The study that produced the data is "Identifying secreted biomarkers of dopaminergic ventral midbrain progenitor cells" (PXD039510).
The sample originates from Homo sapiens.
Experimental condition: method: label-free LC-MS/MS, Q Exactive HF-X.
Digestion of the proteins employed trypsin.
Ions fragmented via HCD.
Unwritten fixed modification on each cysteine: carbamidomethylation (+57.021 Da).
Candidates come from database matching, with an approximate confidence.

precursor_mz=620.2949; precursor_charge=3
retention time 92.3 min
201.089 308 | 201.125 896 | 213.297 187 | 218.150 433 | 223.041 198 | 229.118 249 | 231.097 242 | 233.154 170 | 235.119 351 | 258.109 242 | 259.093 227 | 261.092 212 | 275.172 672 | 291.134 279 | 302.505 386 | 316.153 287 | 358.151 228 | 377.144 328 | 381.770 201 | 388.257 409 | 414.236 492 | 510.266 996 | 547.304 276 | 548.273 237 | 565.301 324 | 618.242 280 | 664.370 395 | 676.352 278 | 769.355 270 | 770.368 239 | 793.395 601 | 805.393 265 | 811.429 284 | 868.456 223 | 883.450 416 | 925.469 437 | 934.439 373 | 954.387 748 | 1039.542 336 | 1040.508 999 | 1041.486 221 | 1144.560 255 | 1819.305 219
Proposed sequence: EEVMEPPLEEESLEAK [99%]
PTMs: none; Formula: C79H127N17O32S; Explained intensity: 23%; Source protein: Nestin (NES, P48681); Organism: Homo sapiens; Precursor neutral mass: 1857.863 Da; Residues the ladder does not order: V3-E5, P7-L8, S12-E14, A15-K16
Peak labels: y2-NH3 = 201.125, y2 = 218.150, a2 = 231.097, b2 = 259.093, y5 = 547.304, b5 = 618.242, y6 = 676.352, y7 = 805.393, y8 = 934.439, y10 = 1144.560